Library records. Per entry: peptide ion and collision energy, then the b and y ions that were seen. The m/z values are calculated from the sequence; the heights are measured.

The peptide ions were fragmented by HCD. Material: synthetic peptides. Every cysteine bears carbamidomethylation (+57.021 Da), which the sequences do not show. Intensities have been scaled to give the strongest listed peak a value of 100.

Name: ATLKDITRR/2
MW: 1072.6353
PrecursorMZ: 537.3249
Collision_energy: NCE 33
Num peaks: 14
173.092 9 b2
175.119 100 y1
273.180 13 y4^2
330.693 11 y5^2
394.741 28 y6^2
451.283 35 y7^2
501.806 27 y8^2
529.298 84 b5
545.352 46 y4
642.382 8 b6
660.379 34 y5
788.474 14 y6
899.531 43 b8
901.558 8 y7

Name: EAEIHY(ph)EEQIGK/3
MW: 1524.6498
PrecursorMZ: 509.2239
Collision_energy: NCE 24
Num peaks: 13
147.113 9 y1
201.087 3 b2
204.134 32 y2
223.142 2 y4^2
317.218 23 y3
445.277 14 y4
542.229 100 y8^2
574.320 17 y5
598.771 93 y9^2
663.292 61 y10^2
698.811 18 y11^2
703.362 5 y6
946.392 6 y7

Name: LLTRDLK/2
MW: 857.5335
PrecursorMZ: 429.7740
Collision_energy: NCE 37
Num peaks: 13
147.113 63 y1
227.175 11 b2
260.197 46 y2
300.179 1 b5^2
328.223 3 b3
373.232 4 y6^2
375.224 5 y3
484.324 16 b4
531.325 6 y4
599.351 100 b5
632.373 91 y5
712.435 4 b6
745.457 67 y6

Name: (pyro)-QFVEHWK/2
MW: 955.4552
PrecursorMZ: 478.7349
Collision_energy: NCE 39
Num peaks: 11
147.113 27 y1
259.108 10 b2
300.150 2 y4^2
333.192 100 y2
349.685 9 y5^2
358.176 9 b3
423.219 2 y6^2
470.251 43 y3
599.294 32 y4
624.278 8 b5
698.362 16 y5

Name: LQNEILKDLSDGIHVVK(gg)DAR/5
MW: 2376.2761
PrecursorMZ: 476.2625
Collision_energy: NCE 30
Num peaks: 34
175.119 12 y1
181.095 1 y3^2
242.150 32 b2
246.156 100 y2
302.164 2 y4^2
351.205 11 y8^3
356.193 6 b3
361.183 29 y3
370.212 2 y9^3
401.233 2 y6^2
469.762 17 y7^2
477.766 12 b8^2
485.235 16 b4
526.304 30 y8^2
554.815 23 y9^2
556.301 23 y14^3
593.995 20 y15^3
598.320 10 b5
603.321 11 y4
612.328 22 y10^2
631.690 10 y16^3
635.338 3 b11^2
655.844 38 y11^2
674.704 24 y17^3
702.389 19 y5
711.404 8 b6
712.386 15 y12^2
712.718 5 y18^3
769.900 28 y13^2
801.458 14 y6
833.947 15 y14^2
890.489 6 y15^2
938.517 6 y7
954.525 6 b8

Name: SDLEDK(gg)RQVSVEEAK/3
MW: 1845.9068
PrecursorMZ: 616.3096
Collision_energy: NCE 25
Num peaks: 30
147.113 5 y1
203.066 25 b2
218.150 21 y2
288.155 2 y5^2
316.150 18 b3
347.193 4 y3
445.193 9 b4
476.235 4 y4
479.733 3 b7^2
523.285 10 y9^2
543.762 7 b8^2
560.220 9 b5
575.304 7 y5
593.297 21 b9^2
636.813 3 b10^2
644.354 49 y10^2
662.336 40 y6
686.347 2 b11^2
701.868 64 y11^2
750.868 4 b12^2
761.404 9 y7
766.389 100 y12^2
802.358 3 b6
815.389 14 b13^2
822.931 86 y13^2
850.908 4 b14^2
880.445 12 y14^2
889.463 3 y8
958.459 1 b7
1185.586 3 b9

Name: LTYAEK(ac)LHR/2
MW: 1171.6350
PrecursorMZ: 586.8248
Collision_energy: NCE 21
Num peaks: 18
175.119 15 y1
215.139 18 b2
312.178 20 y2
362.709 1 y5^2
378.202 4 b3
398.227 5 y6^2
425.262 11 y3
449.239 5 b4
479.759 100 y7^2
530.283 46 y8^2
595.367 14 y4
724.410 26 y5
748.388 6 b6
795.447 36 y6
861.472 6 b7
958.510 45 y7
998.531 15 b8
1059.558 6 y8

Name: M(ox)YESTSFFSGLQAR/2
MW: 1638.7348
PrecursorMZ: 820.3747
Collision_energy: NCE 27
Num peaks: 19
175.119 10 y1
246.156 13 y2
311.106 86 b2
374.215 21 y3
440.149 93 b3
487.299 6 y4
527.181 21 b4
544.320 31 y5
628.228 6 b5
631.352 58 y6
715.260 3 b6
778.421 77 y7
862.329 3 b7
925.489 55 y8
1012.521 86 y9
1113.569 46 y10
1200.601 100 y11
1329.643 60 y12
1492.707 6 y13